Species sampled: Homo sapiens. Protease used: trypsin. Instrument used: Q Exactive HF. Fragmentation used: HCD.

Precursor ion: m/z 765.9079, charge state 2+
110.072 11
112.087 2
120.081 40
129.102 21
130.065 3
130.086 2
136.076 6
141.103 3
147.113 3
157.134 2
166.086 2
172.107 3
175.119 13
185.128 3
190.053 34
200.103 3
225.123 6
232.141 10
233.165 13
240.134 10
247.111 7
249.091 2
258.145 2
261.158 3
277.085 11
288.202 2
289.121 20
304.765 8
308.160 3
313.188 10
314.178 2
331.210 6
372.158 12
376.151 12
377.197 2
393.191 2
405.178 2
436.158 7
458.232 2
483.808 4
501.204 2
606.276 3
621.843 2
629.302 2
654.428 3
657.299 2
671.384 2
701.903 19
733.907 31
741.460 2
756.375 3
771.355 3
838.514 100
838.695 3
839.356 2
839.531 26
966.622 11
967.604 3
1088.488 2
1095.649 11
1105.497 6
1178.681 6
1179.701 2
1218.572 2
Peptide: [Acetyl]-M[Oxidation]VM[Oxidation]EKPSPLLVGR
Confidence: 0.99
Competing matches: -
Modifications: acetylation on the N-terminus, oxidation on M1 and oxidation on M3; Formula: C66H115N17O20S2; Intensity explained: 61%; Observed mass: 1529.801 Da
Peak annotations:
110.072 11 unknown
112.087 2 imm(R-NH3)
120.081 40 unknown
129.102 21 unknown
130.065 3 unknown
130.086 2 unknown
136.076 6 unknown
141.103 3 unknown
147.113 3 unknown
157.134 2 unknown
166.086 2 unknown
172.107 3 unknown
175.119 13 y(1)
185.128 3 unknown
190.053 34 b(1)
200.103 3 unknown
225.123 6 b(2)-CH4SO
232.141 10 y(2)
233.165 13 unknown
240.134 10 internal-EK-H2O
247.111 7 internal-VM[Oxidation]
249.091 2 internal-M[Oxidation]E-CO
258.145 2 internal-EK
261.158 3 unknown
277.085 11 internal-M[Oxidation]E
288.202 2 unknown
289.121 20 b(2)
304.765 8 unknown
308.160 3 unknown
313.188 10 internal-KPS
314.178 2 y(3)-NH3
331.210 6 y(3)
372.158 12 b(3)-CH4SO
376.151 12 internal-VM[Oxidation]E
377.197 2 unknown
393.191 2 unknown
405.178 2 internal-M[Oxidation]EK
436.158 7 b(3)
458.232 2 unknown
483.808 4 y(9)^2
501.204 2 b(4)-CH4SO
606.276 3 unknown
621.843 2 y(11)^2
629.302 2 unknown
654.428 3 y(6)
657.299 2 unknown
671.384 2 y(12)^2
701.903 19 unknown
733.907 31 precursor-CH4SO^2
741.460 2 y(7)
756.375 3 unknown
771.355 3 unknown
838.514 100 y(8)
838.695 3 unknown
839.356 2 unknown
839.531 26 unknown
966.622 11 y(9)
967.604 3 unknown
1088.488 2 unknown
1095.649 11 y(10)
1105.497 6 unknown
1178.681 6 y(11)-CH4SO
1179.701 2 unknown
1218.572 2 unknown